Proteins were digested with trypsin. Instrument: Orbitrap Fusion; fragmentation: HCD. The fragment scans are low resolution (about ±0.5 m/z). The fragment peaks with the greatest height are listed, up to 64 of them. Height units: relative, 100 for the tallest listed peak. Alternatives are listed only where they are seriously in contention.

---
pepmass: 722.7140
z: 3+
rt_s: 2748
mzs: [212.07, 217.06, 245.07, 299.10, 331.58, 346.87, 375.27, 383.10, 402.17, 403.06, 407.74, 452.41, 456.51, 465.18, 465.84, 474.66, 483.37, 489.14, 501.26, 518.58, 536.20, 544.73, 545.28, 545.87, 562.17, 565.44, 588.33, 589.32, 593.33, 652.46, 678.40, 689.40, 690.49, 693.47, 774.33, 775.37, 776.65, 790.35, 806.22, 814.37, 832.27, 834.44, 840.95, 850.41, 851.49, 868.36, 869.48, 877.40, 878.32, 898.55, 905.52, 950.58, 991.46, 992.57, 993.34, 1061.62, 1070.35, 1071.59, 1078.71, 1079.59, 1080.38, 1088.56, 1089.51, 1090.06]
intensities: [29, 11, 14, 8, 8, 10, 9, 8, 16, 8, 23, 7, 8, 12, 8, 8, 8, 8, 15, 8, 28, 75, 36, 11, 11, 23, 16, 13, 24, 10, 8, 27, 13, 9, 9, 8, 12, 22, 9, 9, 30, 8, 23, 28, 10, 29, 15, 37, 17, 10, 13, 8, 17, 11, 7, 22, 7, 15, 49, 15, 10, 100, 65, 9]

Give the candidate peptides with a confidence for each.
1. EDLKPPTSPIPNSTTSVSPAK (firm, 99%)

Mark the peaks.
1088.56 is y11; 544.73 is y11++; 1089.51 is y11 iso1; 1078.71 is b10; 877.40 is y9; 868.36 is b8; 850.41 is b8-H2O; 689.40 is y7; 840.95 is y17++; 790.35 is y8; 991.46 is y10; 878.32 is y9 iso1; 402.17 is y4; 588.33 is y6; 501.26 is y5; 869.48 is b8 iso1; 1079.59 is b10 iso1; 245.07 is b2; 690.49 is y7 iso1; 992.57 is y10 iso1; 217.06 is a2; 851.49 is b8-H2O iso1; 693.47 is y14++

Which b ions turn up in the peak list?
b2, b8 and b10.

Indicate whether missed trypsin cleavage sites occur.
Count: 0.